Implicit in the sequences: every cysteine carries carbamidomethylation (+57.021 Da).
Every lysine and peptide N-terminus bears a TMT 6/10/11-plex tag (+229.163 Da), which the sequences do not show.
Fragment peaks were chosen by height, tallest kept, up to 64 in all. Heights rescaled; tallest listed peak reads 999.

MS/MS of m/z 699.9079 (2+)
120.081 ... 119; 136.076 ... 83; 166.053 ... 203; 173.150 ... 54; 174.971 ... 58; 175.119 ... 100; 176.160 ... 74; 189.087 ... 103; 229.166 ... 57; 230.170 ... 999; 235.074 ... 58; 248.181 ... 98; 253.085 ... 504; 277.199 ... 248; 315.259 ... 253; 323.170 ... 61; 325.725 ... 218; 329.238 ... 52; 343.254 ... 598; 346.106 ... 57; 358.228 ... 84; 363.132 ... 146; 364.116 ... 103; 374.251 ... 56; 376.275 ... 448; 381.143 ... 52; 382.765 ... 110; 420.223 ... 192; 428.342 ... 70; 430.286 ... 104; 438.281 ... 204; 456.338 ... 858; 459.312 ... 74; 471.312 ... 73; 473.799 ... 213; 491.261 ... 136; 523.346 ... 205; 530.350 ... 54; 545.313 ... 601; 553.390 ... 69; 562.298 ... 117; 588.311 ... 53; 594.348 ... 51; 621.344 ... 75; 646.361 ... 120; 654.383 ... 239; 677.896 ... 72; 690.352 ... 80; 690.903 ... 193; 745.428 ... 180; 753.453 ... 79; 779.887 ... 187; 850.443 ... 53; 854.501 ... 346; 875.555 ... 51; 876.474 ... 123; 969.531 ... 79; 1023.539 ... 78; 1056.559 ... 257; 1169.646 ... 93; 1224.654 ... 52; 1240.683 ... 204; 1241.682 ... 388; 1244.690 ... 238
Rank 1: LSDTVMFK (0.99)
Chemical formula: C58[13C]8H109N11[15N]2O17S
Calculated monoisotopic mass: 1397.7994 Da
Precursor mass error: +1.3 ppm
Bond coverage: 7 of 7
From protein: inorganic diphosphatase (DQK91_20870, A0A6M4XCM7)
Neutral mass: 1397.801 Da
Fragment annotation:
376.275 y1
523.346 y2
654.383 y3
753.453 y4
854.501 y5
969.531 y6
1056.559 y7
343.254 b1
430.286 b2
545.313 b3
646.361 b4
745.428 b5
876.474 b6
1023.539 b7
315.259 a1
690.903 precursor-H2O++
120.081 imm F
230.170 whole tag

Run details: Source species: Oceanidesulfovibrio marinus. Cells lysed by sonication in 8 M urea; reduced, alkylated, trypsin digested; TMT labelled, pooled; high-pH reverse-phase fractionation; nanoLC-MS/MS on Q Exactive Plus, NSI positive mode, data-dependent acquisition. Experimental condition: run type: fraction series; strain: CS1; material: cells. Protein digestion was performed with trypsin. Tandem mass spectra were obtained on Q Exactive Plus by means of HCD fragmentation.